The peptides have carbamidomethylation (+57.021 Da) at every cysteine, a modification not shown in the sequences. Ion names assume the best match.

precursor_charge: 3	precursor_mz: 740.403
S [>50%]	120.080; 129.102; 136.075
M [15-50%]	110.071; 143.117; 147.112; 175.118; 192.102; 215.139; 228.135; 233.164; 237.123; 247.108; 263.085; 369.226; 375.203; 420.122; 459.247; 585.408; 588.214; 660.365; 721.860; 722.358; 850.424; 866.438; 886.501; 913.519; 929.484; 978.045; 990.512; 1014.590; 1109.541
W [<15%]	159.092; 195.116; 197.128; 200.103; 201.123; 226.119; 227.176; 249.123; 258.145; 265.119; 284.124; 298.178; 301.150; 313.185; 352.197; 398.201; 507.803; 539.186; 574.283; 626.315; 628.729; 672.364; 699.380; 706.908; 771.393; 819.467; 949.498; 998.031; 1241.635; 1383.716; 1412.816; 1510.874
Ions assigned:
- imm. Y, 136.075
- y18++, 978.045
- y9, 1014.590
- y1, 175.118
- a2, 237.123
- y17++, 913.519
- b2-H2O, 247.108
- y5, 585.408
- y8, 886.501
- y13, 1412.816
- y13++, 706.908
- int(TAQ), 301.150
- b2, 265.119
- y9++, 507.803
- int(AQL), 313.185
ID: YTETAQLLDAVKDADALIIR, 0.90
Theoretical neutral mass: 2218.1845 Da
Share of listed intensity explained: 30%
Cleavages seen: 7 of 19
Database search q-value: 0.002
Observed mass: 2218.187 Da

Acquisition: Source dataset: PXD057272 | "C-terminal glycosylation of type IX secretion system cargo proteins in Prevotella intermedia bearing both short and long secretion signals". The sample is from Prevotella intermedia ATCC 25611 = DSM 20706. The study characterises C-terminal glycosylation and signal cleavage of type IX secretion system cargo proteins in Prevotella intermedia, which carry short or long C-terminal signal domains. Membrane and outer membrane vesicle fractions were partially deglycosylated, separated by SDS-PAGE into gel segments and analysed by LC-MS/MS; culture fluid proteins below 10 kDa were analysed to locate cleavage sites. Experimental condition: strain: ATCC 25611; medium: brain-heart infusion and tryptic soy broth with hemin, vitamin K and cysteine; time: 24 h growth. The protease here was trypsin. Data were collected on Orbitrap Fusion Lumos.